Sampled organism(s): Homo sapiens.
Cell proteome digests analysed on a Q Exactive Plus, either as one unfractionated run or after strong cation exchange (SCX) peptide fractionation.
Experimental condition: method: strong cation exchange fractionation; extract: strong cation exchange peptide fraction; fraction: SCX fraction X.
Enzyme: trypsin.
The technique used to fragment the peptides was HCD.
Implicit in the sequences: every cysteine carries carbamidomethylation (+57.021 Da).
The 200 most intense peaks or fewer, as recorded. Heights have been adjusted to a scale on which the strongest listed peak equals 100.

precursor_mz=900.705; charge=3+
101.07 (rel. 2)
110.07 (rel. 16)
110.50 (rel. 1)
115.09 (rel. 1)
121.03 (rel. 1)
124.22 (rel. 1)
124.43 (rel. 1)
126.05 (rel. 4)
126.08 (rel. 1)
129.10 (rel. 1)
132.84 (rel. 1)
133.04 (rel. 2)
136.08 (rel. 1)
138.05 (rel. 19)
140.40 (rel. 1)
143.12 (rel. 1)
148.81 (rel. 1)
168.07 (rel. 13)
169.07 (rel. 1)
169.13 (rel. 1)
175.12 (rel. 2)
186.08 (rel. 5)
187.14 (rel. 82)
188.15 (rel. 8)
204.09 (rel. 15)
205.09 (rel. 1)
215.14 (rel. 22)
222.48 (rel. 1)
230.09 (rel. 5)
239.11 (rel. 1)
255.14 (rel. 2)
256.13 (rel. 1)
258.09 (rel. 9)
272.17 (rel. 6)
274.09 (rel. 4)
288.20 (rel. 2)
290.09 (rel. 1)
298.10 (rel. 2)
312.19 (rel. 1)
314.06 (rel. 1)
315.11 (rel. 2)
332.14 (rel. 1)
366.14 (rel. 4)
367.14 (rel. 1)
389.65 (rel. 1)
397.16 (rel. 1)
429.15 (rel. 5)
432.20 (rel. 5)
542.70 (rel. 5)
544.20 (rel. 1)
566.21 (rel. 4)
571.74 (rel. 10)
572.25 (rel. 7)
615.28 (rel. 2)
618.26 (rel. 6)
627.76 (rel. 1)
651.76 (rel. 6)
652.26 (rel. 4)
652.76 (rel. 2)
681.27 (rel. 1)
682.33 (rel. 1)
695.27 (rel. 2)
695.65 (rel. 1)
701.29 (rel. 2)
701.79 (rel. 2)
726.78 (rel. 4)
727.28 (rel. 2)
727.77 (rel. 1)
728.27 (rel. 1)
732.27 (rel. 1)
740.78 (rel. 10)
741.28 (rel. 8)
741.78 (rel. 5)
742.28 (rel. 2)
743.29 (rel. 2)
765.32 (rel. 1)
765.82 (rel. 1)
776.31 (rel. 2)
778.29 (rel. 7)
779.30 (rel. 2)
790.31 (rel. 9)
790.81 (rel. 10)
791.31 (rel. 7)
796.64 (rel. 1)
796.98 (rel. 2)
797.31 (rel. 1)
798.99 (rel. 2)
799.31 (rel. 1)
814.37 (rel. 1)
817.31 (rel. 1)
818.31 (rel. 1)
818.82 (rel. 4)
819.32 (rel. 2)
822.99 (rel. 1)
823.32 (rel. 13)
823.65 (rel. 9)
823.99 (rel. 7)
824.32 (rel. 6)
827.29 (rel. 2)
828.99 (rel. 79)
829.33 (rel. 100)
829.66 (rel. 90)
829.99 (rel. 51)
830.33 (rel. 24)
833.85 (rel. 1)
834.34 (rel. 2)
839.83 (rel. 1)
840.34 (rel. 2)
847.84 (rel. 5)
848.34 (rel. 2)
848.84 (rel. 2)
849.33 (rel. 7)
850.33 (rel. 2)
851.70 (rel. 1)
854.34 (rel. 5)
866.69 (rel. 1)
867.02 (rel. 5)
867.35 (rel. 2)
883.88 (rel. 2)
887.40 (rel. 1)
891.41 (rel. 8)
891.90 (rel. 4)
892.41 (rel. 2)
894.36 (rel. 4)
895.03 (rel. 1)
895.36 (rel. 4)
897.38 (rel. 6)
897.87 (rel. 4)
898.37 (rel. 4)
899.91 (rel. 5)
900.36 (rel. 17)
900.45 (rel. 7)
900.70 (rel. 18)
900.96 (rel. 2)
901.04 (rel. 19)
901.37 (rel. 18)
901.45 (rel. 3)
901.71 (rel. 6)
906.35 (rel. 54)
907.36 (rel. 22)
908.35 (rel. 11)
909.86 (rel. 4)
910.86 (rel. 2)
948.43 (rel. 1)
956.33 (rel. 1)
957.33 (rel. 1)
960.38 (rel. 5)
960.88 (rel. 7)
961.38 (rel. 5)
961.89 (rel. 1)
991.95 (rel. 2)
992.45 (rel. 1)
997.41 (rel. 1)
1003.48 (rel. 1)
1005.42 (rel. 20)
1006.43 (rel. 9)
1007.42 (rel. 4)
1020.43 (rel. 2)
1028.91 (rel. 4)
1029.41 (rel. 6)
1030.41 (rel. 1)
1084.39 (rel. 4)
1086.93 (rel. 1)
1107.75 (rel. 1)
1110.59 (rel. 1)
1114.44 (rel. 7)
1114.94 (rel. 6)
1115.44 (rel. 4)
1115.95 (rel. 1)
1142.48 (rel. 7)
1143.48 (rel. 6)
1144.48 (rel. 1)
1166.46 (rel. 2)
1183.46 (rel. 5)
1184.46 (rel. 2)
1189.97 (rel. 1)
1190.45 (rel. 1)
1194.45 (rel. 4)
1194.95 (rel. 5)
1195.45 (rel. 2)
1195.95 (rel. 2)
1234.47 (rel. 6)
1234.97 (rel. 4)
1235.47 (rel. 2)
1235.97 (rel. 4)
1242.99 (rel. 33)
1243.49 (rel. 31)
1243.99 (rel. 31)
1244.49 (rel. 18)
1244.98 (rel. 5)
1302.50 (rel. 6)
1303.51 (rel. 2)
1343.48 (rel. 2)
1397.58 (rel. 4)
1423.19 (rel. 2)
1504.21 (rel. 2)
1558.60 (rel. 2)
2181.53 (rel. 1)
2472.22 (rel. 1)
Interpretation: TLPCGNHTCEQVCHVGACGECPR isolated at M+1 (confidence 90%)
Molecular formula: C105H167N37O37S5 | Bond coverage: 19 of 22 | From protein: NF-X1-type zinc finger protein NFXL1 (NFXL1, Q6ZNB6) | Order not fixed by the main ion series: G5-N6, C9-E10, G19-E20
Peaks accounted for: 175.12 is y1, 272.17 is y2, 432.20 is y3, 618.26 is y5, 778.29 is y6, 389.65 is y6(2+), 849.33 is y7, 906.35 is y8, 1005.42 is y9, 1142.48 is y10, 571.74 is y10(2+), 1302.50 is y11, 651.76 is y11(2+), 701.29 is y12(2+), 765.32 is y13(2+), 909.86 is y15(2+), 960.38 is y16(2+), 1028.91 is y17(2+), 1114.44 is y19(2+), 1194.45 is y20(2+), 796.64 is y20(3+), 1242.99 is y21(2+), 828.99 is y21(3+), 866.69 is y22(3+), 215.14 is b2, 312.19 is b3, 1397.58 is b12, 847.84 is b14(2+), 897.38 is b15(2+), 255.14 is y2-17, 1234.47 is y21-17(2+), 187.14 is a2, 894.36 is p-18(3+), 230.09 is int. PC-28, 239.11 is int. HT, 258.09 is int. PC, 298.10 is int. CH, 315.11 is int. PCG, 397.16 is int. VCH, 429.15 is int. PCGN, 566.21 is int. PCGNH, 101.07 is immonium Q, 110.07 is immonium H, 133.04 is immonium C(cam), 188.15 is a2 iso1, 572.25 is y10(2+) iso1, 652.26 is y11(2+) iso1, 652.76 is y11(2+) iso2, 701.79 is y12(2+) iso1, 765.82 is y13(2+) iso1, 779.30 is y6 iso1, 796.98 is y20(3+) iso1, 797.31 is y20(3+) iso2, 829.33 is y21(3+) iso1, 829.66 is y21(3+) iso2, 829.99 is y21(3+) iso3, 848.34 is b14(2+) iso1, 848.84 is b14(2+) iso2, 850.33 is y7 iso1, 867.02 is y22(3+) iso1, 867.35 is y22(3+) iso2, 897.87 is b15(2+) iso1, 898.37 is b15(2+) iso2, 907.36 is y8 iso1, 908.35 is y8 iso2, 960.88 is y16(2+) iso1, 961.38 is y16(2+) iso2, 1006.43 is y9 iso1, 1029.41 is y17(2+) iso1, 1114.94 is y19(2+) iso1, 1115.44 is y19(2+) iso2, 1115.95 is y19(2+) iso3, 1143.48 is y10 iso1, 1144.48 is y10 iso2, 1194.95 is y20(2+) iso1, 1195.45 is y20(2+) iso2, 1195.95 is y20(2+) iso3, 1234.97 is y21-17(2+) iso1, 1235.47 is y21-17(2+) iso2, 1235.97 is y21-17(2+) iso3, 1243.49 is y21(2+) iso1, 1243.99 is y21(2+) iso2, 1244.49 is y21(2+) iso3, 1303.51 is y11 iso1